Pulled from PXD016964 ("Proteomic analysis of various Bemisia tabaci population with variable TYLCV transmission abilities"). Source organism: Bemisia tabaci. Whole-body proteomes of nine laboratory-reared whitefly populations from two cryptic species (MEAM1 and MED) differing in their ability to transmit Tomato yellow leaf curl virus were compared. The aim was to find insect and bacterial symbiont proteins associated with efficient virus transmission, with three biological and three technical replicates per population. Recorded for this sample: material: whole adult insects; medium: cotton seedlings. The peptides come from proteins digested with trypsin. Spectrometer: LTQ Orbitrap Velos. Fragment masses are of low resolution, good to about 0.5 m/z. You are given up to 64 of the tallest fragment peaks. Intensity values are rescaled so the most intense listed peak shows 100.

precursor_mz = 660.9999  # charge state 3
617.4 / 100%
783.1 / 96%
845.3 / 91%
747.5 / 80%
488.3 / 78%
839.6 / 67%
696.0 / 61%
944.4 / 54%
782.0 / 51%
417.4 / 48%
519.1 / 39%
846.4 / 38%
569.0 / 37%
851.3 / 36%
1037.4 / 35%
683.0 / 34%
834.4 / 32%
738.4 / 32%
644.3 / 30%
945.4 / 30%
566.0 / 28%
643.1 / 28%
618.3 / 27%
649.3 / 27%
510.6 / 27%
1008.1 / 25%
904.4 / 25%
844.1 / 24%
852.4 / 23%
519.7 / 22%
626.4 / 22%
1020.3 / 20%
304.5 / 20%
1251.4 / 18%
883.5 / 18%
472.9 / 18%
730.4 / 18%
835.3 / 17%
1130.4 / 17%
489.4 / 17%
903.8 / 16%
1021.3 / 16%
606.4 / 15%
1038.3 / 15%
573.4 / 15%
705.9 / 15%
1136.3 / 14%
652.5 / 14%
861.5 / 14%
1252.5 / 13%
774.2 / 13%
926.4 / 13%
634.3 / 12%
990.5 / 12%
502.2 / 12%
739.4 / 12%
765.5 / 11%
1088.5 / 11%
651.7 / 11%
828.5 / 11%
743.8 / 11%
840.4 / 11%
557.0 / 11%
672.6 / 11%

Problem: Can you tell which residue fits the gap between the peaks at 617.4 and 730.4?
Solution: The gap is 113.0, which matches leucine or isoleucine (L/I), residue mass 113.1.

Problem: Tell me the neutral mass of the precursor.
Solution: 1979.978 Da, from (m/z − 1.00728) × 3.

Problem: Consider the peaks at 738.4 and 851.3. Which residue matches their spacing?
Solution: Measured gap 112.9 versus residue mass 113.1: a match to leucine or isoleucine (L/I).

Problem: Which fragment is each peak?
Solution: {"y3 +IER": 417.4, "y4 +A": 488.3, "y5 +E": 617.4, "y6 +L": 730.4, "y7 +D": 845.3, "y8 +V": 944.4, "y8++": 472.9, "y9++ +W": 566.0, "y14++": 844.1, "b6": 738.4, "b7 +L": 851.3, "b8 +W": 1037.4, "b8++": 519.1, "b9++ +V": 569.0, "b10++ +D": 626.4, "b11++ +L": 683.0, "b12++ +E": 747.5, "b13++ +A": 783.1, "b14++ +I": 839.6, "b15++ +E": 904.4, "y7-NH3": 828.5, "b5-H2O": 606.4, "y4 isotope": 489.4, "y5 isotope": 618.3, "b6 isotope": 739.4, "y7 isotope": 846.4, "b7 isotope": 852.4, "y8 isotope": 945.4, "b8 isotope": 1038.3}

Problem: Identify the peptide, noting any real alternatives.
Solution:
  FFNTNNLWVDLEAIER (very high)

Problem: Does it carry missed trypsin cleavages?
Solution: No.

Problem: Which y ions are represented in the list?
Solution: y3, y4, y5, y6, y7, y8, y9 and y14.

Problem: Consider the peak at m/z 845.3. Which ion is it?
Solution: It is y7 at m/z 845.3: the last 7 residues (DLEAIER), charge 1+.